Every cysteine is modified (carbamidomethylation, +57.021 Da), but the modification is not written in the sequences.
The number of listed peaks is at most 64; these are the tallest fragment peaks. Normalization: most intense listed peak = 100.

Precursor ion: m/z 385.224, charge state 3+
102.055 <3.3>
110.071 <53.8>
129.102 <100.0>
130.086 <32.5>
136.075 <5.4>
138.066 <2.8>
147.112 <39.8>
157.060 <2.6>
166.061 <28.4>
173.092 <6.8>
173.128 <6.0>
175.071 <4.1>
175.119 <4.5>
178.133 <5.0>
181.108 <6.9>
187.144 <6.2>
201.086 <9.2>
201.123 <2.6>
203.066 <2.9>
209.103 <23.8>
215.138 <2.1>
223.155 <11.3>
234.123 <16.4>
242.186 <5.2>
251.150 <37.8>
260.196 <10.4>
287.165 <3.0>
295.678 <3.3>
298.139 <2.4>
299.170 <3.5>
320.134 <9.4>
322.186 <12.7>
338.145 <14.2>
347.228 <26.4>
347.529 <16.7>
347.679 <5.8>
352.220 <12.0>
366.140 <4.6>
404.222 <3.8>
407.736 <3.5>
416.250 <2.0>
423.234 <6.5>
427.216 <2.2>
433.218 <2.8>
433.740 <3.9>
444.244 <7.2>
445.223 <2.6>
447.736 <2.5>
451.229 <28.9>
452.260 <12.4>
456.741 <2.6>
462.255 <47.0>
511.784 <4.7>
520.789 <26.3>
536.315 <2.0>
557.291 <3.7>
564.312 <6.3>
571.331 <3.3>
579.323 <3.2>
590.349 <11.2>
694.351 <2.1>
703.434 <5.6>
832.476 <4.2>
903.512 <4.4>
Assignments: [(147.112, "y1"), (260.196, "y2"), (347.228, "y3"), (462.255, "y4"), (590.349, "y5"), (295.678, "y5^2"), (703.434, "y6"), (352.220, "y6^2"), (832.476, "y7"), (903.512, "y8"), (452.260, "y8^2"), (520.789, "y9^2"), (347.529, "y9^3"), (251.150, "b2"), (322.186, "b3"), (451.229, "b4"), (564.312, "b5"), (404.222, "b7^2"), (447.736, "b8^2"), (129.102, "y1-H2O"), (130.086, "y1-NH3"), (242.186, "y2-H2O"), (444.244, "y4-H2O"), (445.223, "y4-NH3"), (287.165, "y5-NH3^2"), (407.736, "y7-H2O^2"), (511.784, "y9-H2O^2"), (433.218, "b4-H2O"), (223.155, "a2"), (423.234, "a4"), (536.315, "a5"), (173.092, "internal-AE-CO"), (173.128, "internal-SL-CO"), (175.071, "internal-N(deam)S-CO"), (181.108, "internal-HA-CO"), (201.086, "internal-AE"), (201.123, "internal-SL"), (203.066, "internal-N(deam)S"), (209.103, "internal-HA"), (320.134, "internal-HAE-H2O"), (338.145, "internal-HAE"), (102.055, "imm. E"), (110.071, "imm. H")]
Interpretation: IHAEIKN(deam)SLK (99%)
Elemental formula: C51H88N14O16; Calculated mass: 1152.6503 Da; Bond coverage: 9 of 9; Source protein: PC4 and SFRS1-interacting protein (PSIP1, O75475); Neutral mass: 1152.650 Da

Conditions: The sample comes from Homo sapiens. The study tests whether neural progenitor cells derived from patient induced pluripotent stem cells model a homoplasmic MT-ATP6 mitochondrial DNA mutation, and uses them for phenotype-based drug screening. The proteomics runs profile seven cell samples, each measured as a single unfractionated run and as strong cation exchange fractions. Recorded for this sample: method: strong cation exchange fractionation; extract: strong cation exchange peptide fraction; fraction: SCX fraction X. The protein sample was treated with trypsin for digestion. Fragmentation was carried out by HCD.